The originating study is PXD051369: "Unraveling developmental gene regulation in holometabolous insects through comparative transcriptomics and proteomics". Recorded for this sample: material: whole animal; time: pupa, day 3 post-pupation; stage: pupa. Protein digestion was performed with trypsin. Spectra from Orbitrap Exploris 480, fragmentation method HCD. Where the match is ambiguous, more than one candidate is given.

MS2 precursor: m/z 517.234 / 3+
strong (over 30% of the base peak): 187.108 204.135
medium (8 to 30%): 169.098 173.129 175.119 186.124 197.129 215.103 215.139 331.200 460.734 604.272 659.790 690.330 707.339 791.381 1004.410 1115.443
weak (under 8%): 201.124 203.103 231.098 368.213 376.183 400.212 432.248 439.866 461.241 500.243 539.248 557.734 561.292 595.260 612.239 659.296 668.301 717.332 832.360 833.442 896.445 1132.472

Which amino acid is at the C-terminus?
Lysine, symbol K.

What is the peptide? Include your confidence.
DVQGDDGRPAYGDGK (0.99)

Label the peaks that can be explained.
internal-PA at 169.10; y2-18 at 186.12; a2 at 187.11; y2 at 204.14; b2 at 215.10; y4 at 376.18; y9^2 at 460.73; y5 at 539.25; y12^2 at 604.27; y13-18^2 at 659.30; y13-17^2 at 659.79; y13^2 at 668.30; y7 at 707.34

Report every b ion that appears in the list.
b2.

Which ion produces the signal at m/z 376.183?
At m/z 376.183: y4, corresponding to the last 4 residues (GDGK), charge 1+.

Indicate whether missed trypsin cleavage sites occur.
No site was missed.

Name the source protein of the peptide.
Low molecular mass lipoprotein 3 (LP3, Q00802), residues 123 to 137; it is shared, with other genes numbering 3.